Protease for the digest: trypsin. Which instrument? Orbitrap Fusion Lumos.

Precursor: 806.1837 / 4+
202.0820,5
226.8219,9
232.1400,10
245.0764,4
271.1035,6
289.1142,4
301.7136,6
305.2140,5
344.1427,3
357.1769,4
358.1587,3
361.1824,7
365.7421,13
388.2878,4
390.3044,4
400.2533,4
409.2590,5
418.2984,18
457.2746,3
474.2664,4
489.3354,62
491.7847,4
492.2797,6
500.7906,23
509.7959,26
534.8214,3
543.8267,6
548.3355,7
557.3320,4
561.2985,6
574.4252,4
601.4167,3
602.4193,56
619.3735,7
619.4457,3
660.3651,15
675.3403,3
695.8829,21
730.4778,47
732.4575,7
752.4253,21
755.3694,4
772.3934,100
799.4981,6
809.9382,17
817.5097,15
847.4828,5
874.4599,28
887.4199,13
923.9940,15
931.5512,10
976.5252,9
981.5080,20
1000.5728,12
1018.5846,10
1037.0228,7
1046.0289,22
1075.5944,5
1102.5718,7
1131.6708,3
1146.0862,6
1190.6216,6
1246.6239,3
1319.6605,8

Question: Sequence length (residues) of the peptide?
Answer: 24 residues long.

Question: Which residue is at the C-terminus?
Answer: R, that is, arginine.

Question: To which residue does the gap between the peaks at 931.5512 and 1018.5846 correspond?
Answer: The spacing comes out at 87.0334. That corresponds to serine (S), residue mass 87.0320.

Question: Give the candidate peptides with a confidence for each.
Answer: {"[+304.2071]-LALQSNSLEDVEDLAK[+304.2071]DPNSIEGR": "99%"}

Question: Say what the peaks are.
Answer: 232.1400 y2; 361.1824 y3; 474.2664 y4; 561.2985 y5; 675.3403 y6; 772.3934 y7; 887.4199 y8; 660.3651 y9^2; 695.8829 y10^2; 752.4253 y11^2; 809.9382 y12^2; 874.4599 y13^2; 923.9940 y14^2; 981.5080 y15^2; 1046.0289 y16^2; 1102.5718 y17^2; 1146.0862 y18^2; 1246.6239 y20^2; 418.2984 b1; 489.3354 b2; 602.4193 b3; 730.4778 b4; 817.5097 b5; 931.5512 b6; 1018.5846 b7; 1131.6708 b8; 755.3694 y7-17; 1037.0228 y16-18^2; 799.4981 b5-18; 1000.5728 b7-18; 390.3044 a1; 574.4252 a3; 202.0820 int. SN; 245.0764 int. ED; 271.1035 int. SNS-18; 289.1142 int. SNS; 344.1427 int. EDV; 358.1587 int. LED; 548.3355 int. K[+304.2071]D; 619.3735 int. AK[+304.2071]D; 732.4575 int. DLAK[+304.2071]; 305.2140 cleaved tag

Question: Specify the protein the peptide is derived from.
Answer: TolQ protein (tolQ, Q6MQI9), residues 55 to 78.